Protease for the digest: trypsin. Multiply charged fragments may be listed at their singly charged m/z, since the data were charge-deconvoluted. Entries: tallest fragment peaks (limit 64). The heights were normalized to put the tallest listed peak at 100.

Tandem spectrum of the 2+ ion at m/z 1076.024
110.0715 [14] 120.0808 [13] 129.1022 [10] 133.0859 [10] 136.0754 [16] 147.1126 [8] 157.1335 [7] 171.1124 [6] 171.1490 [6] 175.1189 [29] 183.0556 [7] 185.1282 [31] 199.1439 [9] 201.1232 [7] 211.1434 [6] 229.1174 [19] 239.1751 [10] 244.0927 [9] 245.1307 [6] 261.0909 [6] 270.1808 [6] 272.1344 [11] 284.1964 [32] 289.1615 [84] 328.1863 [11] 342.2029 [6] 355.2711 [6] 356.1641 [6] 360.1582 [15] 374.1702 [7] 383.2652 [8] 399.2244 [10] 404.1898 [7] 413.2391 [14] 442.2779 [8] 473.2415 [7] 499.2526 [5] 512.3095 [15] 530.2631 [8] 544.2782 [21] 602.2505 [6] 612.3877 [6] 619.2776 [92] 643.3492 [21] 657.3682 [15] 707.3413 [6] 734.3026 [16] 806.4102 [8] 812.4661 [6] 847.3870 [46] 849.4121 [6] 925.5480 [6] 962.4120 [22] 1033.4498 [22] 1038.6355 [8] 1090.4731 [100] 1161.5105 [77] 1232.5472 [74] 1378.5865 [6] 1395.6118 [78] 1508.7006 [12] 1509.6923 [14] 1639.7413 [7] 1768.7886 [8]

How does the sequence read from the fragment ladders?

The precursor's neutral mass is 2150.033 Da, given m/z 1076.024 and charge 2+.

Here is the y series, read from the C-terminus and starting from water plus a proton (19.018):
y1 175.1189: +156.1011 = R
y2 289.1615: +114.0426 = N
y3 404.1898: +115.0283 = D
y5 619.2776: +215.0878 = a mass that would fit N + T, or Q + S
y6 734.3026: +115.0250 = D
y7 847.3870: +113.0844 = L/I
y8 962.4120: +115.0250 = D
y9 1033.4498: +71.0378 = A
y10 1090.4731: +57.0233 = G
y11 1161.5105: +71.0374 = A
y12 1232.5472: +71.0367 = A
y13 1395.6118: +163.0646 = Y
y14 1508.7006: +113.0888 = L/I
y15 1639.7413: +131.0407 = M
y16 1768.7886: +129.0473 = E
From: last y ion; to: whole peptide (MH+); difference: 382.25 = an open gap

Start at 1.007 (a proton) and follow the b series from the N-terminus:
b2 185.1282: +184.1209 = a mass that would fit A + L/I
b3 284.1964: +99.0682 = V
b4 383.2652: +99.0688 = V
b5 512.3095: +129.0443 = E
b6 643.3492: +131.0397 = M

The steps fix (184.1209 Da)VVEMLYAAGADLD(215.0878 Da)DNR, where a mass stands for residues that they leave open. Read L as L or I.

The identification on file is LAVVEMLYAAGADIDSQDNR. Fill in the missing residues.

184.1209 = LA (calculated 184.121)
215.0878 = SQ (calculated 215.091)
The whole peptide comes to 2150.031 Da, against 2150.033 measured.

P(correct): 99%
Annotated peaks: 136.0754 imm. Y; 157.1335 a2; 171.1124 internal AV; 171.1490 internal VV-CO; 175.1189 y1; 185.1282 b2; 199.1439 internal VV; 201.1232 internal VE-CO; 229.1174 internal VE; 244.0927 internal QD; 245.1307 internal ML; 261.0909 internal EM; 270.1808 internal AVV; 272.1344 y2-NH3; 284.1964 b3; 289.1615 y2; 328.1863 internal VVE; 355.2711 a4; 360.1582 internal VEM; 383.2652 b4; 399.2244 internal AVVE; 404.1898 y3; 473.2415 internal VEML; 512.3095 b5; 602.2505 y5-NH3; 619.2776 y5; 643.3492 b6; 734.3026 y6; 847.3870 y7; 962.4120 y8; 1033.4498 y9; 1090.4731 y10; 1161.5105 y11; 1232.5472 y12; 1378.5865 y13-NH3; 1395.6118 y13; 1508.7006 y14; 1509.6923 y14 M+1; 1639.7413 y15; 1768.7886 y16